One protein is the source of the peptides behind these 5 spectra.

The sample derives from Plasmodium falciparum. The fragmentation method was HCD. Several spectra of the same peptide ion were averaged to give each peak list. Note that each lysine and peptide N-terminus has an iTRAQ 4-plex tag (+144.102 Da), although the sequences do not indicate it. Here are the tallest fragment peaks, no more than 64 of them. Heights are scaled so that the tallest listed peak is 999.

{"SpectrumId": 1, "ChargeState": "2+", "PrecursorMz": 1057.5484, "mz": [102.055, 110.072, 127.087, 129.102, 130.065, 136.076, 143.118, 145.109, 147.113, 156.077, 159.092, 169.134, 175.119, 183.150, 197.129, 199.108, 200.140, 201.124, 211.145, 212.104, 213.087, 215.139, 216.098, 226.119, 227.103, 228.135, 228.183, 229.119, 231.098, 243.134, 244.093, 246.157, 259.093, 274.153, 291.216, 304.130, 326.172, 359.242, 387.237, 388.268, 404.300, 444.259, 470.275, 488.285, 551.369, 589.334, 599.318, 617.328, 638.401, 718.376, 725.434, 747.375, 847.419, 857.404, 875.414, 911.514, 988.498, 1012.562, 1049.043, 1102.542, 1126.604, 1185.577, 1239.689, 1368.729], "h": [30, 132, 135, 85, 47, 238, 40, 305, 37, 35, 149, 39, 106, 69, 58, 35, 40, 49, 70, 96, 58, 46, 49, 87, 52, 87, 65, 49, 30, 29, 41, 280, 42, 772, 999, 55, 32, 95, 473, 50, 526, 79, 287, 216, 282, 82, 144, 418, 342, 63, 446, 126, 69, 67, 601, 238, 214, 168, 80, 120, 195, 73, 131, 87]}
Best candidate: EITEEELNTWSSFLK (0.99)
Fragment annotation:
y1 291.216
b1 274.153
b6 875.414
y2 404.300
b2 387.237
y5 725.434
b4 617.328
y4 638.401
tag ion 145.109
b3-H2O 470.275
y3 551.369
a1 246.157
y6 911.514
b3 488.285
b7 988.498
y8 1126.604
y7 1012.562
W immonium 159.092
b4-H2O 599.318
y9 1239.689
b8 1102.542
a2 359.242
internal LN 228.135
y10 1368.729
a4 589.334
precursor-NH3++ 1049.043
b9-H2O 1185.577
a6 847.419
b6-H2O 857.404
internal IT-H2O 197.129
internal TE-H2O 213.087
internal NT 216.098
internal IT 215.139
internal EE 259.093
internal LN-CO 200.140
internal TE 231.098
E immonium 102.055
internal EL 243.134

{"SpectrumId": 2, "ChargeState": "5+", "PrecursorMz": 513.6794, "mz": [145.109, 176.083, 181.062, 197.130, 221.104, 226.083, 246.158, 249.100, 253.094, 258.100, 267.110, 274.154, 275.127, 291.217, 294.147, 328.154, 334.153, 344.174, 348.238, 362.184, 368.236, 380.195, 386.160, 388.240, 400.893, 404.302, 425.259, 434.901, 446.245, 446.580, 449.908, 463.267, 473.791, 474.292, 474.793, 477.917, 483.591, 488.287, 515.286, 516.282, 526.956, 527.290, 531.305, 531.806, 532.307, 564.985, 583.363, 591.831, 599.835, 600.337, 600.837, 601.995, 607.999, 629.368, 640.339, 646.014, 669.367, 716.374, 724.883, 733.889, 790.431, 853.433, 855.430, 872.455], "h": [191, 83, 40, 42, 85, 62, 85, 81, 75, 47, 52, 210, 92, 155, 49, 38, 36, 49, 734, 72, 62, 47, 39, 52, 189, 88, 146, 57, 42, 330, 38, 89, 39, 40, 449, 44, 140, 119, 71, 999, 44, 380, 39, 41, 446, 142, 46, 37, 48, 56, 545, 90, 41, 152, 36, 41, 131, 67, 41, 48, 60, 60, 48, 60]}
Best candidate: ELEINEILEHHDVNKDGK (0.99)
Fragment annotation:
b3 516.282
y2 348.238
y8++ 600.837
y6++ 474.793
y7++ 532.307
y11+++ 527.290
y9+++ 446.580
b1 274.154
tag ion 145.109
y8+++ 400.893
y1 291.217
b4 629.368
y5++ 425.259
y12+++ 564.985
y9++ 669.367
a3 488.287
internal HH 275.127
y3 463.267
a1 246.158
internal EH-H2O 249.100
internal HD 253.094
internal LEH-H2O 362.184
y4++ 368.236
b6 872.455
y11++ 790.431
internal EH 267.110
internal KD 388.240
b6-NH3 855.430
y10++ 733.889
internal LEH 380.195
y10-H2O++ 724.883
y13+++ 607.999
y14+++ 646.014
y8-H2O++ 591.831

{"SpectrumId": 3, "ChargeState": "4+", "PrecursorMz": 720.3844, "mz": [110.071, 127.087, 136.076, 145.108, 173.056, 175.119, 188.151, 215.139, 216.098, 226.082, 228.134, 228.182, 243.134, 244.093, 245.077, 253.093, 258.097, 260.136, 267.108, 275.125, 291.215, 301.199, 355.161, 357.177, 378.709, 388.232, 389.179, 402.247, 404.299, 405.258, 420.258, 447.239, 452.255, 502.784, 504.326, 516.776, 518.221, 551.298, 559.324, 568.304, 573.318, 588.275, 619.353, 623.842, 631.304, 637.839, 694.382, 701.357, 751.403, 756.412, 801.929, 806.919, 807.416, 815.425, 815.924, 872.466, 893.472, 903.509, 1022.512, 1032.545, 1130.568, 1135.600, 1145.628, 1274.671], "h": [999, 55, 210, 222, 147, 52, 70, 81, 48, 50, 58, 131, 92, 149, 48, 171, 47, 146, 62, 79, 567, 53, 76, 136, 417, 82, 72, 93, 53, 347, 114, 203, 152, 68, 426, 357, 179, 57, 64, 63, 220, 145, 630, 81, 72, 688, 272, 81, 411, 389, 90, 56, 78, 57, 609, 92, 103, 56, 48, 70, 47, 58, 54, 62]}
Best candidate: DEELKELEINEILEHHDVNK (0.99)
Fragment annotation:
H immonium 110.071
b8++ 637.839
y4 619.353
b11++ 815.924
y1 291.215
y3 504.326
y5++ 378.709
b10++ 751.403
y5 756.412
b6++ 516.776
y2 405.258
b9++ 694.382
tag ion 145.108
b7++ 573.318
y6++ 447.239
b3 518.221
internal HD 253.093
b5++ 452.255
internal NE 244.093
b1 260.136
internal EIN 357.177
y6 893.472
internal KE 402.247
b12++ 872.466
internal EL 243.134
y2-NH3 388.232
internal EL-CO 215.139
internal HH 275.125
b11-NH3++ 807.416
b4 631.304
b2 389.179
b6 1032.545
y8++ 568.304
internal EH 267.108
b8 1274.671
y8 1135.600
internal IN 228.134
b5 903.509
b11-H2O++ 806.919
b7 1145.628
internal NE-H2O 226.082
y7 1022.512
internal NE-CO 216.098

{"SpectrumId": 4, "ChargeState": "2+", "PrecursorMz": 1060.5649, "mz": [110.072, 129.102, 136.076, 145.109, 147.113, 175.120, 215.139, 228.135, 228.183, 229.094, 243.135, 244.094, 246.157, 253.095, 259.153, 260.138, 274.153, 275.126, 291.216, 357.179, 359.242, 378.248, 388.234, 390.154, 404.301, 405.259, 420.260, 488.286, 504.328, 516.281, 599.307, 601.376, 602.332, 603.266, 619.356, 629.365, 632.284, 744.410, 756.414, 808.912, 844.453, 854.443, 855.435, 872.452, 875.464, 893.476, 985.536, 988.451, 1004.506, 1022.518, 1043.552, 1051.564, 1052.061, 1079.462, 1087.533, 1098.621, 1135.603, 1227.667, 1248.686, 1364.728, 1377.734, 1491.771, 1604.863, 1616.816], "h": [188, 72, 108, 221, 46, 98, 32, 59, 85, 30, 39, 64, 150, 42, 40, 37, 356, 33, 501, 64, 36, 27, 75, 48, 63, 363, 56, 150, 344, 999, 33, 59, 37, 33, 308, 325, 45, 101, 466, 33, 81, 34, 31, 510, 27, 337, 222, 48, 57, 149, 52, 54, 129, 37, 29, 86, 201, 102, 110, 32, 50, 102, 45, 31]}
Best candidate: ELEINEILEHHDVNK (0.99)
Fragment annotation:
b3 516.281
b6 872.452
y1 291.216
y5 756.414
y2 405.259
b1 274.153
y3 504.328
y6 893.476
b4 629.365
y4 619.356
b7 985.536
tag ion 145.109
y8 1135.603
H immonium 110.072
a1 246.157
a3 488.286
y7 1022.518
precursor-NH3++ 1052.061
y9 1248.686
b9 1227.667
y11 1491.771
b8 1098.621
a6 844.453
y2-NH3 388.234
internal EIN 357.179
internal NE 244.094
a4 601.376
internal IN 228.135
y7-H2O 1004.506
precursor-H2O++ 1051.564
y10 1377.734
internal HHD 390.154
y12 1604.863
internal HD 253.095
internal LE 243.135
y4-NH3 602.332
a2 359.242
b6-H2O 854.443
b12++ 808.912
internal HH 275.126
internal LE-CO 215.139
b10 1364.728
b12 1616.816
b6-H2O M+1 855.435
y6-H2O 875.464

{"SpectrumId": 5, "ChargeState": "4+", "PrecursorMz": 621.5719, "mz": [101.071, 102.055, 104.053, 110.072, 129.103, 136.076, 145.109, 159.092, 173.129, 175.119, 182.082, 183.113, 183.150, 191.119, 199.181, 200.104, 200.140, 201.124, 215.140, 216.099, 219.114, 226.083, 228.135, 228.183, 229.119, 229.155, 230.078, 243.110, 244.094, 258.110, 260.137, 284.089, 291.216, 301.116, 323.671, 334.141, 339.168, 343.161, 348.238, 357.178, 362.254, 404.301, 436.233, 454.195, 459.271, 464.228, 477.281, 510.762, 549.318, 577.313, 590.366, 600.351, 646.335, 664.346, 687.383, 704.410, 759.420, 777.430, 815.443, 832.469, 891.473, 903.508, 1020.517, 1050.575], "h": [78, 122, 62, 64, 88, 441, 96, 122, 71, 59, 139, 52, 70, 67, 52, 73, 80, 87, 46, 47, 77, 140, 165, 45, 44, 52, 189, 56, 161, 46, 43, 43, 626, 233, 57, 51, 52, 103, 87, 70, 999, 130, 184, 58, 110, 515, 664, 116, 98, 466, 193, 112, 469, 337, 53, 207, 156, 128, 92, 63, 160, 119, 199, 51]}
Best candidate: DGFISLNELNDAFAQNLDAK (0.99)
Fragment annotation:
y2 362.254
y3 477.281
y1 291.216
b3 464.228
b5-H2O 646.335
b4 577.313
b5 664.346
internal NDA 301.116
y5 704.410
b8 1020.517
y4 590.366
internal ND 230.078
a3 436.233
internal LN 228.135
internal NE 244.094
b7 891.473
b6-H2O 759.420
internal NE-H2O 226.083
b6 777.430
E immonium 102.055
y7 903.508
y3-H2O 459.271
internal LND 343.161
a4 549.318
tag ion 145.109
y6-NH3 815.443
internal IS 201.124
internal LN-CO 200.140
Q immonium 101.071
internal AF 219.114
internal AQ 200.104
internal IS-CO 173.129
internal LNE 357.178
internal AF-CO 191.119
y6 832.469
internal QN 243.110
y5-NH3 687.383
internal LNE-H2O 339.168
internal IS-H2O 183.113
internal DAF 334.141
y8 1050.575
internal NE-CO 216.099
internal LD 229.119
b1 260.137

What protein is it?
Endoplasmic reticulum-resident calcium binding protein (ERC, Q8IIR7).

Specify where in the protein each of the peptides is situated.
EITEEELNTWSSFLK (78-92), DGFISLNELNDAFAQNLDAK (112-131), DEELKELEINEILEHHDVNK (169-188), ELEINEILEHHDVNK (174-188), ELEINEILEHHDVNKDGK (174-191).

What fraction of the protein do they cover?
17%, that is 58 of 343 residues.